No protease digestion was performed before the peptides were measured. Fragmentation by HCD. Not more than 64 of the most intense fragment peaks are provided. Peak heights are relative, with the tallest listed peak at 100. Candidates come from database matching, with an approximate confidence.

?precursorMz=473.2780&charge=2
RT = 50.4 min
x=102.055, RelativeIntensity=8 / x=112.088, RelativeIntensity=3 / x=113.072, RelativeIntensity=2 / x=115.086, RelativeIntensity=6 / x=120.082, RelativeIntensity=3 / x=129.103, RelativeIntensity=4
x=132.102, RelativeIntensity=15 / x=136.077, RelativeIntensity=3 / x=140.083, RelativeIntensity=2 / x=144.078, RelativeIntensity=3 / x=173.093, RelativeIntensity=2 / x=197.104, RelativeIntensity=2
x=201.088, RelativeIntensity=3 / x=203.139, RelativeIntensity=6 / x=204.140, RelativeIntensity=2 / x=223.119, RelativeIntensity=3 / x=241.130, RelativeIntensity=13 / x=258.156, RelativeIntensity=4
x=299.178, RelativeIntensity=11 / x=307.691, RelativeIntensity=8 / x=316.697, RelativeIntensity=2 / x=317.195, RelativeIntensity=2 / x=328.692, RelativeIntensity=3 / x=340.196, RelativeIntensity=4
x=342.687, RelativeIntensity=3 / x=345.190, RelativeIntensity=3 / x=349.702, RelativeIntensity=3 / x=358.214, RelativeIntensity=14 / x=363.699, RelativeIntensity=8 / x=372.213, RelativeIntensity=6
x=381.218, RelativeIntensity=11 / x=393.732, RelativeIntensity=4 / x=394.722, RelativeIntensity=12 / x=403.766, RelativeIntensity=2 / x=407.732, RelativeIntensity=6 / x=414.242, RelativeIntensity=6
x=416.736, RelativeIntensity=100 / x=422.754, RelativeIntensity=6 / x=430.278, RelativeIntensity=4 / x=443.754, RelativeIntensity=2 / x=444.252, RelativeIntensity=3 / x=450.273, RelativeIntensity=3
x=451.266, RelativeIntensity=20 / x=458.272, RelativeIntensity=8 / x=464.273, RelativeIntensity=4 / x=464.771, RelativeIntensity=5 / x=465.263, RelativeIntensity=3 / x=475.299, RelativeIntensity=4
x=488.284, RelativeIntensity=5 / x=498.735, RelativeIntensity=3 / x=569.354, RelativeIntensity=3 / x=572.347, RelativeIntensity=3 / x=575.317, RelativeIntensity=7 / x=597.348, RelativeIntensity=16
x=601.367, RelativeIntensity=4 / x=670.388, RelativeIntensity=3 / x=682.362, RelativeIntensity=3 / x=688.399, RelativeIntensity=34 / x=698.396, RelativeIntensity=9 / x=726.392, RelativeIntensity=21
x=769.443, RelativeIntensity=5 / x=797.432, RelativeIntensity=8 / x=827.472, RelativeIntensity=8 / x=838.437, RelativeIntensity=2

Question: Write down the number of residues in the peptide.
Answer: 8 amino acid residues.

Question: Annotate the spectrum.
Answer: imm. E = 102.055, imm. R-17 = 112.088, y1 = 132.102, EA-28 internal = 173.093, EA internal = 201.088, y2 = 203.139, b2-17 = 241.130, b2 = 258.156, b5-17^2 = 299.178, b5^2 = 307.691, a3 = 317.195, b3 = 345.190, b6-17^2 = 363.699, b6^2 = 372.213, b7^2 = 407.732, y7-17^2 = 414.242, y7^2 = 422.754, a4 = 430.278, b4 = 458.272, parent-18^2 = 464.273, parent-18^2 isotope = 464.771, y4 = 488.284, b5-17 = 597.348, y5 = 601.367, y6-18 = 670.388, y6 = 688.399, b6-17 = 726.392, b7-17 = 797.432, y7-17 = 827.472

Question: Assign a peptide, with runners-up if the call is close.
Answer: TRSLREAL (prob. 99%)

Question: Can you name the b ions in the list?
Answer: b2, b3, b4, b5, b6 and b7.